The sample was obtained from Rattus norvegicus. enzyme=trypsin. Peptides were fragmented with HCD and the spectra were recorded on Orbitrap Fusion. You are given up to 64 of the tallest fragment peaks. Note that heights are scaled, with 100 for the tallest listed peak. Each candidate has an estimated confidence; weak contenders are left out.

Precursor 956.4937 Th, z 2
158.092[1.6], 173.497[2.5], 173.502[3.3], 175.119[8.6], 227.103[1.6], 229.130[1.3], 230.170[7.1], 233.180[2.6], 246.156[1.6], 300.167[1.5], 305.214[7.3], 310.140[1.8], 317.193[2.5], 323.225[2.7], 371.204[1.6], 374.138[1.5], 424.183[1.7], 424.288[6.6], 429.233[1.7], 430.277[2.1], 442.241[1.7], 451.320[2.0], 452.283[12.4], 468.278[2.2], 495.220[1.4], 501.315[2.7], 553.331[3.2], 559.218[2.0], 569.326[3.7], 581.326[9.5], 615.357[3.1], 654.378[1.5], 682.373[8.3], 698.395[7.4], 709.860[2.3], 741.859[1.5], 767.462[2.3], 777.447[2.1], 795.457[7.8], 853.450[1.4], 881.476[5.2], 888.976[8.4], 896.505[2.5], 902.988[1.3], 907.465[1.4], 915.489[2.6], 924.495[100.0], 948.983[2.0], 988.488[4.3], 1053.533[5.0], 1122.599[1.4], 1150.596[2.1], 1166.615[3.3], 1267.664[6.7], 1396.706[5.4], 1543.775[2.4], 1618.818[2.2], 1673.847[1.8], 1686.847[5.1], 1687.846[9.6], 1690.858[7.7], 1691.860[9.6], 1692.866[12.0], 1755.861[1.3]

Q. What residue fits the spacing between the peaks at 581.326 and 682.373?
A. Between the peaks lies a gap of 101.047, matching threonine (T), for which the residue mass is 101.048.

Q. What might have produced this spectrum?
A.
1. (+304.21)-FETLEPEM(+15.99)NALAAR [0.99]

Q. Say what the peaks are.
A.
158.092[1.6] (y_1-NH3), 173.497[2.5] (n/a), 173.502[3.3] (n/a), 175.119[8.6] (y_1), 227.103[1.6] (int. EP), 229.130[1.3] (y_2-NH3), 230.170[7.1] (n/a), 233.180[2.6] (n/a), 246.156[1.6] (y_2), 300.167[1.5] (y_3-NH3), 305.214[7.3] (cleaved tag), 310.140[1.8] (n/a), 317.193[2.5] (y_3), 323.225[2.7] (n/a), 371.204[1.6] (n/a), 374.138[1.5] (int. PEM(+15.99)), 424.183[1.7] (n/a), 424.288[6.6] (a_1), 429.233[1.7] (n/a), 430.277[2.1] (y_4), 442.241[1.7] (n/a), 451.320[2.0] (n/a), 452.283[12.4] (b_1), 468.278[2.2] (n/a), 495.220[1.4] (n/a), 501.315[2.7] (y_5), 553.331[3.2] (a_2), 559.218[2.0] (int. PEM(+15.99)NA), 569.326[3.7] (n/a), 581.326[9.5] (b_2), 615.357[3.1] (y_6), 654.378[1.5] (a_3), 682.373[8.3] (b_3), 698.395[7.4] (y_7-CH4SO), 709.860[2.3] (n/a), 741.859[1.5] (n/a), 767.462[2.3] (a_4), 777.447[2.1] (b_4-H2O), 795.457[7.8] (b_4), 853.450[1.4] (n/a), 881.476[5.2] (n/a), 888.976[8.4] (n/a), 896.505[2.5] (a_5), 902.988[1.3] (n/a), 907.465[1.4] (n/a), 915.489[2.6] (n/a), 924.495[100.0] (b_5), 948.983[2.0] (n/a), 988.488[4.3] (y_9), 1053.533[5.0] (y_10-CH4SO), 1122.599[1.4] (a_7), 1150.596[2.1] (b_7), 1166.615[3.3] (y_11-CH4SO), 1267.664[6.7] (y_12-CH4SO), 1396.706[5.4] (y_13-CH4SO), 1543.775[2.4] (n/a), 1618.818[2.2] (n/a), 1673.847[1.8] (n/a), 1686.847[5.1] (n/a), 1687.846[9.6] (n/a), 1690.858[7.7] (n/a), 1691.860[9.6] (n/a), 1692.866[12.0] (n/a), 1755.861[1.3] (n/a)

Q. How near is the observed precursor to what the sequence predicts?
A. The error is -0.2 ppm relative to the theoretical m/z of 956.4939.